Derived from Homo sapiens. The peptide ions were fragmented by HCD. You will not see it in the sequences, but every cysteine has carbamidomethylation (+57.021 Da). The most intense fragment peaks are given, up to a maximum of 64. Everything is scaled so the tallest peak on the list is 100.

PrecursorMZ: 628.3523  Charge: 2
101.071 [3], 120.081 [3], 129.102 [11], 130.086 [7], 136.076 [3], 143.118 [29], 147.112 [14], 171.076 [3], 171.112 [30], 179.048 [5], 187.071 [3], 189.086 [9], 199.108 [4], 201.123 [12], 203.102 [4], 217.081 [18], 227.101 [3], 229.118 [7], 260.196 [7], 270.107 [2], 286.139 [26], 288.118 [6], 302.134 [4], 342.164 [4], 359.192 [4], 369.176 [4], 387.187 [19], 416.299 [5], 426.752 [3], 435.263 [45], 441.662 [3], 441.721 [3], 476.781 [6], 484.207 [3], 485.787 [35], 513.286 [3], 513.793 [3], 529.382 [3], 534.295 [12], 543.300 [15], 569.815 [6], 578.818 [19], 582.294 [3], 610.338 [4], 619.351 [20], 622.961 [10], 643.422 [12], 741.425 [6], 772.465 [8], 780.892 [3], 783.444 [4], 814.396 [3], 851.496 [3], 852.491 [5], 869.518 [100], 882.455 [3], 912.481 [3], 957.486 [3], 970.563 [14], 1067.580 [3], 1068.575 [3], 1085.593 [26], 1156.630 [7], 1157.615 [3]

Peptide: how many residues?
A total of 11 residues.

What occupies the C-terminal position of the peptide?
It is lysine (K).

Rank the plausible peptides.
* VADTPENLRLK (prob. 99%)

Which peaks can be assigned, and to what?
y1 (147.11); y2 (260.20); y3 (416.30); y4 (529.38); y5 (643.42); y6 (772.47); y7 (869.52); y7 2+ (435.26); y8 (970.56); y8 2+ (485.79); y9 (1085.59); y9 2+ (543.30); y10 (1156.63); y10 2+ (578.82); b2 (171.11); b3 (286.14); b4 (387.19); y1-H2O (129.10); y1-NH3 (130.09); y7-NH3 (852.49); y7-NH3 2+ (426.75); y8-H2O 2+ (476.78); y9-H2O (1067.58); y9-NH3 (1068.58); y9-H2O 2+ (534.30); y10-H2O 2+ (569.82); b4-H2O (369.18); a2 (143.12); a4 (359.19); precursor-H2O 2+ (619.35); internal AD (187.07); internal DT-CO (189.09); internal TP (199.11); internal DT (217.08); internal PE (227.10); internal ADT-H2O (270.11); internal ADT (288.12)

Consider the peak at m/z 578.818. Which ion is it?
Assignment for m/z 578.818: y10 2+, i.e. the last 10 residues (ADTPENLRLK), charge 2+.

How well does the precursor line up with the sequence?
That is an error of -2.5 ppm, since the calculated m/z is 628.3539.